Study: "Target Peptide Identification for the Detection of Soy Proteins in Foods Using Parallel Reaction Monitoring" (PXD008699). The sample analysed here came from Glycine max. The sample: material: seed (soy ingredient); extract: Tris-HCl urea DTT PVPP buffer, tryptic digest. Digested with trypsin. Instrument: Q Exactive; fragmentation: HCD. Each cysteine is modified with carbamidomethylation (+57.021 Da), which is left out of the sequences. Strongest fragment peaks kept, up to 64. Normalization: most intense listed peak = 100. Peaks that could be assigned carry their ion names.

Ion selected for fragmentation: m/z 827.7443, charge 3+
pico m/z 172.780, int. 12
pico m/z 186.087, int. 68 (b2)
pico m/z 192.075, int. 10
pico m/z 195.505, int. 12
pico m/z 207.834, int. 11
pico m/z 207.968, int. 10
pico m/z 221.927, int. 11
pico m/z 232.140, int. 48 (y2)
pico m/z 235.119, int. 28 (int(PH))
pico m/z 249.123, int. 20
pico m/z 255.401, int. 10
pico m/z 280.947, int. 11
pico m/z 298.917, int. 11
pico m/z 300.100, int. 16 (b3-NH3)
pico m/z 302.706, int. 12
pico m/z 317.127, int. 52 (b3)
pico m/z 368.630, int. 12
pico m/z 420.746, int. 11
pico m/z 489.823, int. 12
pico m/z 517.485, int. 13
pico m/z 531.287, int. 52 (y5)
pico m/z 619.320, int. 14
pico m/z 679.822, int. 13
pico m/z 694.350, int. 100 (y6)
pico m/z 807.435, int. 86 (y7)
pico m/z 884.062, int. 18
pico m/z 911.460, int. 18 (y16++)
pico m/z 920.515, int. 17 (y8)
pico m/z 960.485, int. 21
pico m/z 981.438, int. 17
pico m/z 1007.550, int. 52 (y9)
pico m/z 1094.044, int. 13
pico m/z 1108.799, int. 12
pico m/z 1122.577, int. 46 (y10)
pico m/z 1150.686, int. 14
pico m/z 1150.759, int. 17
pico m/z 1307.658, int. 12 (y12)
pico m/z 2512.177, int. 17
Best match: NAMFVPHYTLNAN(deam)SIIYALN(deam)GR
Reliability: very high, 98%
Chemical formula: C112H169N29O33S | Error: -1.9 ppm | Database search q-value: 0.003 | Protein: Glycinin G2 (GY2, P04405) | Location: 357-378 | Organism: Glycine max | Precursor neutral mass: 2480.211 Da | Order taken from the database: N1-A2, F4-P6, H7-L10, N11-A12, A18-N20, G21-R22